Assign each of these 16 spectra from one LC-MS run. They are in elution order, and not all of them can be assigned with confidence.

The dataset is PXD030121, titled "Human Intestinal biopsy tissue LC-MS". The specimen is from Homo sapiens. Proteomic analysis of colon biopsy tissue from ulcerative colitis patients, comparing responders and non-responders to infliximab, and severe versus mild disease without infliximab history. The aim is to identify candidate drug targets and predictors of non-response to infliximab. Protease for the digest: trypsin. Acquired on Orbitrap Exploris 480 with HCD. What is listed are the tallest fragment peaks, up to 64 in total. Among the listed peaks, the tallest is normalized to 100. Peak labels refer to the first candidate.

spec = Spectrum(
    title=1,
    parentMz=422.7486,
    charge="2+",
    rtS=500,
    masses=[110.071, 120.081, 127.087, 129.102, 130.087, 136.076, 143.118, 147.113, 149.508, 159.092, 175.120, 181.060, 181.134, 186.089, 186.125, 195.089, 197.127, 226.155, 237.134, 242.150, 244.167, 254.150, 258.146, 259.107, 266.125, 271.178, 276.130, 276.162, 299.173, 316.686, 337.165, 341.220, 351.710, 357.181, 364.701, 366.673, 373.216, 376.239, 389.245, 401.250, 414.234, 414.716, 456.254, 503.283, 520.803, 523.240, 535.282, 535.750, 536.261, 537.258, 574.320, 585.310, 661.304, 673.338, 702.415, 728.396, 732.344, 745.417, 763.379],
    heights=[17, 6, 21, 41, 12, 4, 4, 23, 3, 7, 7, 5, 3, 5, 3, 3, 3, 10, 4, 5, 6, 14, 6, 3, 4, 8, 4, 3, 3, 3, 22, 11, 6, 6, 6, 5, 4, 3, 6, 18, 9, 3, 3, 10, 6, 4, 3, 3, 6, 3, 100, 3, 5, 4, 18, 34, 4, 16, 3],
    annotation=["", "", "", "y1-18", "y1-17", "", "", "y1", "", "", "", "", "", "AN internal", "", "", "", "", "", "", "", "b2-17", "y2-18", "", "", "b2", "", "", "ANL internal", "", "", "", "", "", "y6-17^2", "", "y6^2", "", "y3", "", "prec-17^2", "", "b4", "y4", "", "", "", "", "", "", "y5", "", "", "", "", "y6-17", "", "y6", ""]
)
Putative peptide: VK[Carbamyl]ANLEK, probability 80%; alternatively [Carbamyl]-VKANLEK, probability 5%
From protein: Myosin-9 (MYH9, P35579)

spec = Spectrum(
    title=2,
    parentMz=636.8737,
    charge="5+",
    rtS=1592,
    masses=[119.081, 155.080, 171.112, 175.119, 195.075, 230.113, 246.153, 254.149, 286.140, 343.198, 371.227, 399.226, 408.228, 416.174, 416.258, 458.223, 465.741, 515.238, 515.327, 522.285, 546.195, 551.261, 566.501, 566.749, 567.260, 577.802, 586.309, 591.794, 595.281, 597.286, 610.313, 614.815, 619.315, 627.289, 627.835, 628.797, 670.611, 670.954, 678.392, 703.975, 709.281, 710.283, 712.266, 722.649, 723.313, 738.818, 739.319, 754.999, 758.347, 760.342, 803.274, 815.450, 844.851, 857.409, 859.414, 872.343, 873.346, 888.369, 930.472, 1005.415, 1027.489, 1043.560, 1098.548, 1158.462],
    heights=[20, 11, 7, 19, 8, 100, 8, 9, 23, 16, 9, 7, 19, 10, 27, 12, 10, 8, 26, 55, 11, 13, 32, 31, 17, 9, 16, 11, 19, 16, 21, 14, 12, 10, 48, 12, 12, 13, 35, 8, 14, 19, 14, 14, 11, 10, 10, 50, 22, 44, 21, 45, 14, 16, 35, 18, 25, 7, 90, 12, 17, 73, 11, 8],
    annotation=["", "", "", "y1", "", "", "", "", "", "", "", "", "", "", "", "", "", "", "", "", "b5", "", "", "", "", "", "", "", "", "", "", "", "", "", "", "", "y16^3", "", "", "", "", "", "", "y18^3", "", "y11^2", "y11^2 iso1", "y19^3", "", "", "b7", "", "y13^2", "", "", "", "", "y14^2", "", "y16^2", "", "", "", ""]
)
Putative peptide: AAQC[Carbamidomethyl]DPC[Carbamidomethyl]IPGVSFSPDHHTRPHC[Carbamidomethyl]ESC[Carbamidomethyl]R as its M+2 isotope, probability 90%
Elemental formula: C129H196N44O43S4 | Monoisotopic mass: 3177.3386 Da | Explained intensity: 13% | From protein: CD27 antigen (CD27, P26842)

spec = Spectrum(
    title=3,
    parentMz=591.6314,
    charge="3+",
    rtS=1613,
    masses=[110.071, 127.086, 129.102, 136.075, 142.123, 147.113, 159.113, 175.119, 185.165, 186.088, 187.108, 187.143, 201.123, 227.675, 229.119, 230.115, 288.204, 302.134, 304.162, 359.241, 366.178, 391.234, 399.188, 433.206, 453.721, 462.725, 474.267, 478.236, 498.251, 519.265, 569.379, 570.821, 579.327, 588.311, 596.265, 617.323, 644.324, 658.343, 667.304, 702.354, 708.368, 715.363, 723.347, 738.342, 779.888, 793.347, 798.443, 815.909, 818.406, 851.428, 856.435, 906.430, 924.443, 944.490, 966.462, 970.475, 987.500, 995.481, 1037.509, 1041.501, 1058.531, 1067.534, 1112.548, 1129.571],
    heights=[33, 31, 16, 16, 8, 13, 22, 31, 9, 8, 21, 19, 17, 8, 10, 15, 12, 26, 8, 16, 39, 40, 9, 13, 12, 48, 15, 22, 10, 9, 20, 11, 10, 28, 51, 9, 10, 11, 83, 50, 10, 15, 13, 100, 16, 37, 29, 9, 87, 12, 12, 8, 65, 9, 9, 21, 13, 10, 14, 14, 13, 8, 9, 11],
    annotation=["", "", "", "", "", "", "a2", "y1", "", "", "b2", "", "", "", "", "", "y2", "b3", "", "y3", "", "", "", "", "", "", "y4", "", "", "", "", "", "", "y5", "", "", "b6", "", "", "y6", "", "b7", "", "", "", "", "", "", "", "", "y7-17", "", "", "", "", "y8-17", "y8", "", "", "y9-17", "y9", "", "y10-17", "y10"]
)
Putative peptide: VSDLTQAANK[Carbamyl]NNDALR, probability 90%
Elemental formula: C71H121N25O28 | Monoisotopic mass: 1771.8813 Da | Explained intensity: 25% | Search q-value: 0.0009 | From protein: Desmin (DES, P17661)

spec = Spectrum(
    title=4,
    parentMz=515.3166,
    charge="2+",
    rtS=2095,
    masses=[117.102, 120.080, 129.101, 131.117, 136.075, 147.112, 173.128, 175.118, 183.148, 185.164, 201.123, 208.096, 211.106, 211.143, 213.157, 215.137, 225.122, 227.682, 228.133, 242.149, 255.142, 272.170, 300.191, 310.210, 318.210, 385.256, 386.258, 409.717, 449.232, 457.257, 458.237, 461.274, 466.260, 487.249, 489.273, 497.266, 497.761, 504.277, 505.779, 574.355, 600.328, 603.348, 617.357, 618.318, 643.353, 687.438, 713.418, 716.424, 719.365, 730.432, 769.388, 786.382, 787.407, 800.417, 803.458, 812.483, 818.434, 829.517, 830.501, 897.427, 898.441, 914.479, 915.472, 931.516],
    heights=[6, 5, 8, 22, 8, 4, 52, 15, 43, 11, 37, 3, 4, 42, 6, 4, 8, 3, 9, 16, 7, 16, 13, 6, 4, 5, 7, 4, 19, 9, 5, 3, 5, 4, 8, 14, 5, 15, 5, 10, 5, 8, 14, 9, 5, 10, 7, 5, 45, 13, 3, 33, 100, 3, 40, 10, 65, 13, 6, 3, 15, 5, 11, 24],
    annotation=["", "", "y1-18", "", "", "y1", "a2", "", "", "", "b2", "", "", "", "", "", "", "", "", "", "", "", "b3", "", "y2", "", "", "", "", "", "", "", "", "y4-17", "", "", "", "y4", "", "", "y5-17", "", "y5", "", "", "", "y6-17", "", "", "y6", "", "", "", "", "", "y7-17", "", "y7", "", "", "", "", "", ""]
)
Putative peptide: TVVLLADK[Carbamyl]K, probability 90%
Elemental formula: C46H84N12O14 | Monoisotopic mass: 1028.6230 Da | Explained intensity: 22% | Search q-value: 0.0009 | From protein: Mucin-2 (MUC2, Q02817)

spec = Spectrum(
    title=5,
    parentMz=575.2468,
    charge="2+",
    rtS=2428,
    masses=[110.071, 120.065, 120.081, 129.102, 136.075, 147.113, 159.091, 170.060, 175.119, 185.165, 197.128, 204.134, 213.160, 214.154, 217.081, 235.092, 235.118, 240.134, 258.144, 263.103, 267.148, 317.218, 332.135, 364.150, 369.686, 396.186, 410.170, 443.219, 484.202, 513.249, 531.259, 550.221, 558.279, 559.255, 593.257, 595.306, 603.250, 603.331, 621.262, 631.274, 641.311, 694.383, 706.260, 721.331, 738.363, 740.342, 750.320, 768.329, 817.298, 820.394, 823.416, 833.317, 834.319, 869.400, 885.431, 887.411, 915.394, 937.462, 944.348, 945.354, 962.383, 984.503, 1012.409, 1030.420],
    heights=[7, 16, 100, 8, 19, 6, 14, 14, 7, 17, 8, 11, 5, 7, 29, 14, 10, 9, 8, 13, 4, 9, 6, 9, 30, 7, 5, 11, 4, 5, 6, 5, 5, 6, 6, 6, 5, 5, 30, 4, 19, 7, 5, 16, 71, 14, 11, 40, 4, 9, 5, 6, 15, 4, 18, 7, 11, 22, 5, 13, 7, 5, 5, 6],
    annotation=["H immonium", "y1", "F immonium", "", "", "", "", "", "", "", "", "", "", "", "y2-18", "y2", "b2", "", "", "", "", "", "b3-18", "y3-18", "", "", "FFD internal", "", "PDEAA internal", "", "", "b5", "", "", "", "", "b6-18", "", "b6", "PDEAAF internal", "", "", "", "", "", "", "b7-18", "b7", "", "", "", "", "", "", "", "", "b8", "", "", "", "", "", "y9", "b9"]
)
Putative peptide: HPDEAAFFDT, probability 99%
Elemental formula: C52H68N12O18 | Monoisotopic mass: 1148.4775 Da | Explained intensity: 39% | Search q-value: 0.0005 | From protein: Fibrinogen alpha chain (FGA, P02671)

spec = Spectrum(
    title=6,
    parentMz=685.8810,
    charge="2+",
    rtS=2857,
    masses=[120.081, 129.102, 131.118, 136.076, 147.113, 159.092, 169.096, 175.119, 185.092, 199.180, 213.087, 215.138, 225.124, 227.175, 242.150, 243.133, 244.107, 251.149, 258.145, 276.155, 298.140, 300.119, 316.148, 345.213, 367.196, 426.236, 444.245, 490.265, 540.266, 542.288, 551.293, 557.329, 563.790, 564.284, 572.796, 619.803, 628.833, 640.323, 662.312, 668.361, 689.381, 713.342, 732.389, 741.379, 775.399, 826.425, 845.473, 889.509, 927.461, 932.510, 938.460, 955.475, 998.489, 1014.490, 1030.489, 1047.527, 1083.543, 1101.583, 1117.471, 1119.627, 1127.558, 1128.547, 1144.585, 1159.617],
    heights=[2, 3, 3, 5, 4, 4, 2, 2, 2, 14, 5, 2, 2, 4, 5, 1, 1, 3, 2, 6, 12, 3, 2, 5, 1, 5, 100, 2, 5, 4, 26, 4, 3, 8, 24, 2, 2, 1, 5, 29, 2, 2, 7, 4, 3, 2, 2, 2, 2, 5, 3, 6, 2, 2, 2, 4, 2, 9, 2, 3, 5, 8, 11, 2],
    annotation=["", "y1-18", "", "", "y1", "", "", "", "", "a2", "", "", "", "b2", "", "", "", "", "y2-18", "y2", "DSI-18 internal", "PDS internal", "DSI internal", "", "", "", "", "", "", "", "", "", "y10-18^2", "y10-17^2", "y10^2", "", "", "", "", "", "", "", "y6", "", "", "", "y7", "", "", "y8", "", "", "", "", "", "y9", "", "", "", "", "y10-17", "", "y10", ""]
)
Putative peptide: LIPDSIGK[Carbamyl]DIEK, probability 90%
Elemental formula: C60H103N15O21 | Monoisotopic mass: 1369.7453 Da | Explained intensity: 29% | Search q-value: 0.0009 | From protein: Small ribosomal subunit protein eS1 (RPS3A, P61247)

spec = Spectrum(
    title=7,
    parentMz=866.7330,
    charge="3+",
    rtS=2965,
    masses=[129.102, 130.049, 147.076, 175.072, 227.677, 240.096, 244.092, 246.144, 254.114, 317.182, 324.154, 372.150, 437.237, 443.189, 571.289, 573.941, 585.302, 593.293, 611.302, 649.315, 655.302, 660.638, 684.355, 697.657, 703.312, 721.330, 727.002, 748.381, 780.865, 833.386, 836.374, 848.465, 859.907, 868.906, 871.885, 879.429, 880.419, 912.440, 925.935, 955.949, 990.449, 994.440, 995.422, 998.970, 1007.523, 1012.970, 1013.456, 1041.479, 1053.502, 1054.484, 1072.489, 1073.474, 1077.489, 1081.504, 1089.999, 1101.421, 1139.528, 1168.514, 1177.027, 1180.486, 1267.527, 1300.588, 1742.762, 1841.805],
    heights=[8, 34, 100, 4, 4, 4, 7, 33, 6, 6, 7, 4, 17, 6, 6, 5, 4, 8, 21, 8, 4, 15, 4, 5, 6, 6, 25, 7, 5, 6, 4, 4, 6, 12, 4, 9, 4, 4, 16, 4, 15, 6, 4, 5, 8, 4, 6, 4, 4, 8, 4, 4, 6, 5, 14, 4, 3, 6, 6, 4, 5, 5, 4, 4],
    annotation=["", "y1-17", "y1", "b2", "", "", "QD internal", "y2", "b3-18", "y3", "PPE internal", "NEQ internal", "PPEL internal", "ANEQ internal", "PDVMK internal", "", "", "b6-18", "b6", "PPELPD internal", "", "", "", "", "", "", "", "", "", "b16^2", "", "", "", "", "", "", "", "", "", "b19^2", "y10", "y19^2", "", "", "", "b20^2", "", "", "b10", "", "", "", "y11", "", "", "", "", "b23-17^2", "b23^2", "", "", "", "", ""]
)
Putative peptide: SSPPELPDVMKPQDSGSSANEQAVQ, probability 90%
Elemental formula: C107H172N30O43S | Monoisotopic mass: 2597.1915 Da | Explained intensity: 56% | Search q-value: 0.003 | From protein: Elongin-B (ELOB, Q15370)

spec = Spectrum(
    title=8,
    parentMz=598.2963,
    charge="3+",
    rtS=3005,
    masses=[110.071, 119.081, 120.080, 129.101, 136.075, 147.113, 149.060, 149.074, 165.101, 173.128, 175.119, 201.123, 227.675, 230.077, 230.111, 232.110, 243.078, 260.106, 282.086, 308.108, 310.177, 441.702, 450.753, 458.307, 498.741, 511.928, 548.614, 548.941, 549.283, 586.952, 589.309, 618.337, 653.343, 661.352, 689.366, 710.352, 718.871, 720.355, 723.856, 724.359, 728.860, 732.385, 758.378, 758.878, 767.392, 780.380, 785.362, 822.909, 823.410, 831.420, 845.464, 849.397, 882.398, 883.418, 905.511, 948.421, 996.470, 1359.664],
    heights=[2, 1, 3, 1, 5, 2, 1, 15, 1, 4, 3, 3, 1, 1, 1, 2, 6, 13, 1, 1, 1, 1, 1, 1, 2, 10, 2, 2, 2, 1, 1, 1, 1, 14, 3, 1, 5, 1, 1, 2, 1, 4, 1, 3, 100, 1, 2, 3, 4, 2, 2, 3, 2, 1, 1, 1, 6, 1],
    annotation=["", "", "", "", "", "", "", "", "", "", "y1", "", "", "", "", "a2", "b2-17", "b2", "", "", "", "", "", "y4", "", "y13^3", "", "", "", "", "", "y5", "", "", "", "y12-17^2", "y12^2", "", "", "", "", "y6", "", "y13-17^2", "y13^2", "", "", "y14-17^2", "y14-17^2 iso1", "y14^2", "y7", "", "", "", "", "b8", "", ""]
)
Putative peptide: MQPDQQVVINC[Carbamidomethyl]AIVR, carrying a sodium ion in place of a proton (+21.982 Da) at an undetermined site, probability 90%
From protein: Vasodilator-stimulated phosphoprotein (VASP, P50552)

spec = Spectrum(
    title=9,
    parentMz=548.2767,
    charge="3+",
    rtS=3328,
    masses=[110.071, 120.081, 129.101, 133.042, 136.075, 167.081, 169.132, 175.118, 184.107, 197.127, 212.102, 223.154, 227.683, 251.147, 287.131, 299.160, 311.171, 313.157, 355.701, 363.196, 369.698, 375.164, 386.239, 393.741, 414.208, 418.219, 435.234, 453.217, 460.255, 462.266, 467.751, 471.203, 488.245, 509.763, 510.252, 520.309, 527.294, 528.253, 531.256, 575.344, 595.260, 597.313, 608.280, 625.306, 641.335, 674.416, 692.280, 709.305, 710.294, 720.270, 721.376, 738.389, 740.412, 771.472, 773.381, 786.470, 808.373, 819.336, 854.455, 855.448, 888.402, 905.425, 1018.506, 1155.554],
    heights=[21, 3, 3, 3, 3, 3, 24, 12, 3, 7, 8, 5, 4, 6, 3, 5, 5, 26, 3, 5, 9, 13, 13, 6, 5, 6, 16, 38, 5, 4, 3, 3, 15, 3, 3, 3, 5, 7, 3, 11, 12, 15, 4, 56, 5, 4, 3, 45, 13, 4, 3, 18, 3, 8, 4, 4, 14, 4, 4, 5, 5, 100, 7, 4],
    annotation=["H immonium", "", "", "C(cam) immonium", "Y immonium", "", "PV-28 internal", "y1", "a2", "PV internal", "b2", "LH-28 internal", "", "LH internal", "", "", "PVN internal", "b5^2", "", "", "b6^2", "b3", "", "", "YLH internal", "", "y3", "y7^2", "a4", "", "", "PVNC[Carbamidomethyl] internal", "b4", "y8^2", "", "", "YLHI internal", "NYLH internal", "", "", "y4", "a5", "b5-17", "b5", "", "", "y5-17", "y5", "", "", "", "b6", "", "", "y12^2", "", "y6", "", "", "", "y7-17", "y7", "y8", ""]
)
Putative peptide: PNYLHIPVNC[Carbamidomethyl]PYR, probability 99%
Elemental formula: C75H111N21O19S | Monoisotopic mass: 1641.8086 Da | Explained intensity: 79% | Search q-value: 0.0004 | From protein: Catalase (CAT, P04040)

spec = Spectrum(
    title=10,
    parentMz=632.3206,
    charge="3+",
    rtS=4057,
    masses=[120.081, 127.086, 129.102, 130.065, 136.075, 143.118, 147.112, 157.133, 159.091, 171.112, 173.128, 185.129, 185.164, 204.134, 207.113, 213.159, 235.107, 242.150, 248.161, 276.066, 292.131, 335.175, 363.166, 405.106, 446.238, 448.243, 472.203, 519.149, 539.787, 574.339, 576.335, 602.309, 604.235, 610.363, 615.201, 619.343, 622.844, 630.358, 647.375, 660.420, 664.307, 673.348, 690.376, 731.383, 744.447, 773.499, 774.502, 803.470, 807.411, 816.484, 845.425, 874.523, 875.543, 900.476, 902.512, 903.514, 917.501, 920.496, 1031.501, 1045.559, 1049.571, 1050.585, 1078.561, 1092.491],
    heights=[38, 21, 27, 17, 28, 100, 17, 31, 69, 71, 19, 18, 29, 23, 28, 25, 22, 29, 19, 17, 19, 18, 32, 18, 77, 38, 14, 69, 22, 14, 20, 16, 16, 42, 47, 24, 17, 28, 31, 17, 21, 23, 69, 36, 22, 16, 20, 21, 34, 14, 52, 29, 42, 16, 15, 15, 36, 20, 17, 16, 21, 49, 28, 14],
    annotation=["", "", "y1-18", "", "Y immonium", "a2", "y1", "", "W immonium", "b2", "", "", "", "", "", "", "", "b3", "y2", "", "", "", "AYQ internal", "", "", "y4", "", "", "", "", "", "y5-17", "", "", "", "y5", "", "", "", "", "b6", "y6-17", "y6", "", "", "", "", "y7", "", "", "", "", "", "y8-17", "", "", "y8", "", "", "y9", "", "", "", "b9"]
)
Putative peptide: AVAYQMWQNLAK[Carbamyl]AETK, probability 90%
Elemental formula: C84H131N23O25S | Monoisotopic mass: 1893.9407 Da | Explained intensity: 37% | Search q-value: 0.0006 | From protein: Marginal zone B- and B1-cell-specific protein (MZB1, Q8WU39)

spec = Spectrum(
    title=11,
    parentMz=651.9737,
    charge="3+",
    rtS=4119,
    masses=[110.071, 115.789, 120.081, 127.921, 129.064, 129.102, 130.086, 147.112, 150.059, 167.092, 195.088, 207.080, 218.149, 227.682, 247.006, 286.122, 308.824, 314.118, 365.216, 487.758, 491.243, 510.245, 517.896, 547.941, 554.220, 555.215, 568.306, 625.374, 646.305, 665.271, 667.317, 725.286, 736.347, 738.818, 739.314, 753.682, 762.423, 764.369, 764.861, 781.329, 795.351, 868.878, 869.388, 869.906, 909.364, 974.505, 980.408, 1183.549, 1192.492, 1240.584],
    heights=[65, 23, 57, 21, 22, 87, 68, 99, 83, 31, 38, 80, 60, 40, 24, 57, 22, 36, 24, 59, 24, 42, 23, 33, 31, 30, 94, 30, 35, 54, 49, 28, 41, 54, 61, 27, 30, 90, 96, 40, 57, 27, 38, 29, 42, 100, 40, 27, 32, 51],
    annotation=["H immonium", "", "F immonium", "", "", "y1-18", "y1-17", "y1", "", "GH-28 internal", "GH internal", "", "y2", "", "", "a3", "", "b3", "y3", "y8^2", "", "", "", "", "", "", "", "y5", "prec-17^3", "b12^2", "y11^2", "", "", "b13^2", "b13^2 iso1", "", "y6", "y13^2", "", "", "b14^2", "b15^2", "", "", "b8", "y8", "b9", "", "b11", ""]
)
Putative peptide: C[Pyro-carbamidomethyl]GILGHC[Carbamidomethyl]QAPDHFLFAK, probability 70%

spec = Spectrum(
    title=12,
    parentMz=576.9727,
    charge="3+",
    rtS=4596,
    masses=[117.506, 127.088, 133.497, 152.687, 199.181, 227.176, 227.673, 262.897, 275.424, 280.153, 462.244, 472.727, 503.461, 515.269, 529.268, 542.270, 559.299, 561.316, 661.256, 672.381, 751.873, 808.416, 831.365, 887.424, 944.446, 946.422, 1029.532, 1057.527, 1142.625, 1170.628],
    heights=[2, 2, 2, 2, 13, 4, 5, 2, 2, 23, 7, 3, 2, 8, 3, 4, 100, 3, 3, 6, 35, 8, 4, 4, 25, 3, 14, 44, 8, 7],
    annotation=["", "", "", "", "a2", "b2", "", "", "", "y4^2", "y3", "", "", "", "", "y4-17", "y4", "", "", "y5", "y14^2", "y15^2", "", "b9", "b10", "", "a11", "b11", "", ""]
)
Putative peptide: LLGPNASPDGLIPWTR and a sodium ion in place of a proton (+21.982 Da), position not fixed by the fragments, probability 40%

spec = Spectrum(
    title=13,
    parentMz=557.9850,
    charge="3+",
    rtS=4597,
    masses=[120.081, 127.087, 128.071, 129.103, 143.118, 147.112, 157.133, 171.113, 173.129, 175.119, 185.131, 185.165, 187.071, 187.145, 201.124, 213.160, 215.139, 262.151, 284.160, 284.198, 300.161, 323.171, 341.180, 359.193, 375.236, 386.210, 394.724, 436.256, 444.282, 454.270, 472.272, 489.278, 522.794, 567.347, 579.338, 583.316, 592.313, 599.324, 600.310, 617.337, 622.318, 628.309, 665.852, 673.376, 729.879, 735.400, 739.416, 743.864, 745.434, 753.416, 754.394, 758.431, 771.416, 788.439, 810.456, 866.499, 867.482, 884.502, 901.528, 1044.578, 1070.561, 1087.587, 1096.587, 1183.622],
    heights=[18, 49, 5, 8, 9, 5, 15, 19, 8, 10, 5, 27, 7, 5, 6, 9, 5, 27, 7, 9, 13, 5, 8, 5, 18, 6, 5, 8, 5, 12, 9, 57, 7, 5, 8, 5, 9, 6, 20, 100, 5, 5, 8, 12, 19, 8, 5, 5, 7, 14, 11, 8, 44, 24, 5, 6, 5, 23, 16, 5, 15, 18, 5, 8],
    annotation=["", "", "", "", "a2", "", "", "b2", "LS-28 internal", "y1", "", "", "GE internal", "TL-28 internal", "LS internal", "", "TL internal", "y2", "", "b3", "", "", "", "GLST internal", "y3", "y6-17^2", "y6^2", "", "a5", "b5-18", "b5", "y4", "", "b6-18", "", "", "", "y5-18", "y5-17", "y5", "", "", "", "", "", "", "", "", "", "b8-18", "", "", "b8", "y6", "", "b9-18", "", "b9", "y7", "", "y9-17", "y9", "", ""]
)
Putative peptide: LGLSTLGELK[Carbamyl]QNLSR, probability 90%
Elemental formula: C71H126N22O24 | Monoisotopic mass: 1670.9315 Da | Explained intensity: 61% | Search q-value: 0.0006 | From protein: Tumor protein D54 (TPD52L2, O43399)

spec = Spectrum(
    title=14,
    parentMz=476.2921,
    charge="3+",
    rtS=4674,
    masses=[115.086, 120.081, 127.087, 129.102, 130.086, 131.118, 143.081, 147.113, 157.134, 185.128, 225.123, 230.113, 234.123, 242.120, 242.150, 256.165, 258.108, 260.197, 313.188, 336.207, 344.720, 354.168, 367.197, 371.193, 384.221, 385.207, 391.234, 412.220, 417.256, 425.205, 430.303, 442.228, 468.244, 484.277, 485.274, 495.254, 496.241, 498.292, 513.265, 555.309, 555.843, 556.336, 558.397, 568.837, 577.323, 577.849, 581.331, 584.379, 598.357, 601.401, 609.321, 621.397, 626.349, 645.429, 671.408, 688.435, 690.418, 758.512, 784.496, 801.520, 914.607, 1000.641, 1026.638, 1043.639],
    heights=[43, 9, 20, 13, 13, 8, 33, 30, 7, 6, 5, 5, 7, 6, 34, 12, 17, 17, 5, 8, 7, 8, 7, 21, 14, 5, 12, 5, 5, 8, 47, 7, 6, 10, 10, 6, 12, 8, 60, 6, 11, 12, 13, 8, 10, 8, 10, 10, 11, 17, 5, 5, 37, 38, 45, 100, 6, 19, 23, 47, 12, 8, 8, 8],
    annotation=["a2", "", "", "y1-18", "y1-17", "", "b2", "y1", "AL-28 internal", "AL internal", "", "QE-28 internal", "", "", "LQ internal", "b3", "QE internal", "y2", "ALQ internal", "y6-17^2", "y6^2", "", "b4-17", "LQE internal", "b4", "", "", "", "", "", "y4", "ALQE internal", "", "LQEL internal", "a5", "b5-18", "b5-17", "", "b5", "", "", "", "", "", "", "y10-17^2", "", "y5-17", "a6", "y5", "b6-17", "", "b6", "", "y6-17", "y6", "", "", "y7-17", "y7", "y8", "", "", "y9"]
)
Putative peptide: AALQELLSK[Carbamyl]GLIK, probability 90%
Elemental formula: C64H115N17O19 | Monoisotopic mass: 1425.8555 Da | Explained intensity: 74% | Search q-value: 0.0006 | From protein: Small ribosomal subunit protein eS25 (RPS25, P62851)

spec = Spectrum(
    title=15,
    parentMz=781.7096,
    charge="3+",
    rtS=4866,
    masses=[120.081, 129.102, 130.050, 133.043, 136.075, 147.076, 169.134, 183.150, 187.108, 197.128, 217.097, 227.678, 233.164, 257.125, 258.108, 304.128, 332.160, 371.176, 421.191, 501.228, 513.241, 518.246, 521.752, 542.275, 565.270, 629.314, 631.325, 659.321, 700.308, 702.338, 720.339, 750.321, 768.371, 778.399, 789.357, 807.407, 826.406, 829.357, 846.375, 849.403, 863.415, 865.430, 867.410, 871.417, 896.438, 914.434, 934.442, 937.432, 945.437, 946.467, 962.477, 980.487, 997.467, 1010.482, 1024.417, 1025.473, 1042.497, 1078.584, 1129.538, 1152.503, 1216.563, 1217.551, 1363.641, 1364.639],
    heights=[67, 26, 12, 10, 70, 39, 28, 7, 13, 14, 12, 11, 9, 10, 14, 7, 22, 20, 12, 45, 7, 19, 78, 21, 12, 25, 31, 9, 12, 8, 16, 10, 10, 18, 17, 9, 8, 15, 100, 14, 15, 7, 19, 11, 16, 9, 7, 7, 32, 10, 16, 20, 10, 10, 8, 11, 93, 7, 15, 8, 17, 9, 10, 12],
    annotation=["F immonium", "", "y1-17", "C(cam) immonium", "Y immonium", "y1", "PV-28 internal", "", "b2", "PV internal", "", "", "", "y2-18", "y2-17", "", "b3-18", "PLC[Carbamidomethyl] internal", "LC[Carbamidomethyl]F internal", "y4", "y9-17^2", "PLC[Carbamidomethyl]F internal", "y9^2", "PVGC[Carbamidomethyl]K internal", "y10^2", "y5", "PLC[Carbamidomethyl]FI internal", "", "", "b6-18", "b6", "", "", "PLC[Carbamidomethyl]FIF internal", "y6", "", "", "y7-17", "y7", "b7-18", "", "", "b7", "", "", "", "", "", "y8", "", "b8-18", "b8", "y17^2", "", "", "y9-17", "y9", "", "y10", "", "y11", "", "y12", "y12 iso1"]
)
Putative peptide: VSYPLC[Carbamidomethyl]FIFSSPVGC[Carbamidomethyl]KPEQQ, probability 99%
Elemental formula: C106H159N25O31S2 | Monoisotopic mass: 2342.1075 Da | Explained intensity: 80% | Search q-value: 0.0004

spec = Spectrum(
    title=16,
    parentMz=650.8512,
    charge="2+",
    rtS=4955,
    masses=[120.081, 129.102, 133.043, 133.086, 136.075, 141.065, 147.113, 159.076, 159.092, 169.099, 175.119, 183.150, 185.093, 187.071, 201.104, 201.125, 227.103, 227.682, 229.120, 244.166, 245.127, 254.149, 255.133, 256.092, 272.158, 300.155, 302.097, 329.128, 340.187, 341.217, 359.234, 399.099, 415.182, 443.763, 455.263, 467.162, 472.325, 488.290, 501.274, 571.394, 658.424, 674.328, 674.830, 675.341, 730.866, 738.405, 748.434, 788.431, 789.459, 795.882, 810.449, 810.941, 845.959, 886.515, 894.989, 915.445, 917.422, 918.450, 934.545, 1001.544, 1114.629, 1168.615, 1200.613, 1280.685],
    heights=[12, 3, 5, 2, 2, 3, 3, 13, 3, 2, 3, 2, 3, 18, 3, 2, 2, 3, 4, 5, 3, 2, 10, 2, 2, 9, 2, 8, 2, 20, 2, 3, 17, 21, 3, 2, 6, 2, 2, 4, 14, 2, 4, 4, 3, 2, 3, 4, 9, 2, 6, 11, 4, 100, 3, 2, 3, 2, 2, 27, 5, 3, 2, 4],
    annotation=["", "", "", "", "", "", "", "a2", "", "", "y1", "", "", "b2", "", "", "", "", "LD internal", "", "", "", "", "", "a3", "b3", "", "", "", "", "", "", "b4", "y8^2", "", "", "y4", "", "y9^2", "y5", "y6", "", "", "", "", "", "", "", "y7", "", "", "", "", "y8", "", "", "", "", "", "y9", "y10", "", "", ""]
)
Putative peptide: N[Deamidated]ALDPMSVLLAR, probability 98%
Elemental formula: C56H97N15O18S | Monoisotopic mass: 1299.6857 Da | Explained intensity: 59% | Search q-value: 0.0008 | From protein: Lysosomal Pro-X carboxypeptidase (PRCP, P42785)